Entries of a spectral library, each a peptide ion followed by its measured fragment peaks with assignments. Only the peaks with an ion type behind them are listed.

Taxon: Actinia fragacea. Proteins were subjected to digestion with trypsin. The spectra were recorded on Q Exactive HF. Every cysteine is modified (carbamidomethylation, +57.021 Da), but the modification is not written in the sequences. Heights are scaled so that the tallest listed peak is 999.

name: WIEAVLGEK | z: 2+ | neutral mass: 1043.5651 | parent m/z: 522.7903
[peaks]
102.055[106] immonium E / 129.102[262] y1-H2O / 130.086[121] y1-NH3 / 147.112[327] y1 / 159.091[643] immonium W /
258.144[82] y2-H2O / 272.174[999] a2 / 300.154[162] int(EAV) / 300.170[81] b2 / 333.175[396] y3 /
446.259[419] y4 / 545.327[193] y5 / 616.365[252] y6 / 727.395[237] y7-H2O / 745.405[986] y7 /
858.487[493] y8
Chance of being right: 99%